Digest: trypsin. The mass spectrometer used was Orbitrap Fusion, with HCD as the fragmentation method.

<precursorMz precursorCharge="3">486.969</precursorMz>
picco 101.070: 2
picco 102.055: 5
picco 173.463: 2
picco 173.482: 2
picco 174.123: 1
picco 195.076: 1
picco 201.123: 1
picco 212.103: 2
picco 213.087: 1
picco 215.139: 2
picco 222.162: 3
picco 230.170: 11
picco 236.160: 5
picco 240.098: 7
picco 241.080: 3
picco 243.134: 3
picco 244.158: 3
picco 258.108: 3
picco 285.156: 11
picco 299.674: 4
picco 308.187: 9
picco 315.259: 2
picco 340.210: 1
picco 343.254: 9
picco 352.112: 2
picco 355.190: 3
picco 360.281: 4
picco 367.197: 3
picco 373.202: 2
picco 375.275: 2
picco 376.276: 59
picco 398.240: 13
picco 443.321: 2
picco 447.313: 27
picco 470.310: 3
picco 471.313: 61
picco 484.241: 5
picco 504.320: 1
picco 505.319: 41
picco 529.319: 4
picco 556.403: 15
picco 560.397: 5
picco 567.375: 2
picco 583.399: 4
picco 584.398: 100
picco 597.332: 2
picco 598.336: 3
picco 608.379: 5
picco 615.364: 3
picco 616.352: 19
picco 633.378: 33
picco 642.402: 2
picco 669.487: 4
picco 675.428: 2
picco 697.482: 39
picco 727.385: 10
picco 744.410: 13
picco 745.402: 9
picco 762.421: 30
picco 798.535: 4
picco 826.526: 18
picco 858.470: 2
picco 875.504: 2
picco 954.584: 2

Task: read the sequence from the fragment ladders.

With a charge of 3+, the precursor at m/z 486.969 amounts to 1457.885 Da as a neutral molecule.

y ions: C-terminus first, starting mass water plus a proton (19.018):
y1 376.276: +357.258 = K(+229.16)
y2 505.319: +129.043 = E
y3 633.378: +128.059 = Q
y4 762.421: +129.043 = E
y5 875.504: +113.083 = L/I
Difference between MH+ and the last y ion: 583.39 = residues not identified by this step

The b ladder begins at 1.007 (a proton) and is read from the N-terminus:
b1 343.254: +342.247 = L/I with the terminal +229.16
b2 471.313: +128.059 = Q
b3 584.398: +113.085 = L/I
b4 697.482: +113.084 = L/I
b5 826.526: +129.044 = E
b6 954.584: +128.058 = Q
The gap from the last b ion to the whole peptide (MH+, less water) is 486.30, which corresponds to perhaps E + K(+229.16) (order unknown)

Peptide: [TMT6plex]-LQLLEQEK[TMT6plex] | calculated mass: 1457.886 Da. The ladders do not distinguish L from I.

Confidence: near certain, 99%
Explained peaks:
101.07	Imm-Q
102.06	Imm-E
215.14	int LE-CO
230.17	intact tag
240.10	int EQ-H2O
243.13	int LE
244.16	y2-H2O^2
258.11	int EQ
308.19	y3-H2O^2
315.26	a1
343.25	b1
373.20	y4-NH3^2
376.28	y1
443.32	a2
471.31	b2
505.32	y2
556.40	a3
567.38	b3-NH3
584.40	b3
615.36	y3-H2O
616.35	y3-NH3
633.38	y3
669.49	a4
697.48	b4
744.41	y4-H2O
762.42	y4
798.54	a5
826.53	b5
858.47	y5-NH3
875.50	y5
954.58	b6